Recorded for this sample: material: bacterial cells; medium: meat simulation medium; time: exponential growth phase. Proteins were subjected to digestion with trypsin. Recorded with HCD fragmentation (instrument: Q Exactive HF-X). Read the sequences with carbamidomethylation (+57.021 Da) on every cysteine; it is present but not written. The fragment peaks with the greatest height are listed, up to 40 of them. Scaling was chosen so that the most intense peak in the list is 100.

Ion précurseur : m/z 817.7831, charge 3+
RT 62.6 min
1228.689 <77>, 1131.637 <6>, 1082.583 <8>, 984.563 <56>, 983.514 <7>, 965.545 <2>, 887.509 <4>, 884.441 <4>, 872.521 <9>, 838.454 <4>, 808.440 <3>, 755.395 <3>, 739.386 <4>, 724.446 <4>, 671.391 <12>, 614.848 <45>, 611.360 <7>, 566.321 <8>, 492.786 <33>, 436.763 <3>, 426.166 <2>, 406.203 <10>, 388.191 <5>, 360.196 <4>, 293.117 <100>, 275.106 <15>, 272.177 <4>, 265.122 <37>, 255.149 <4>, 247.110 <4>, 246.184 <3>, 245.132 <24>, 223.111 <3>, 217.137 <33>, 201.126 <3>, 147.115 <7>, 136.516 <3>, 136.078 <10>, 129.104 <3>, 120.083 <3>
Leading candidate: LFMNFHVIDVTYVPTTELIAK - about even, 60%
Measured neutral mass: 2450.327 Da
Fragment ions: {"147.115": "y1", "872.521": "y8", "436.763": "y8++", "201.126": "y2-NH3", "120.083": "immonium F", "136.078": "immonium Y"}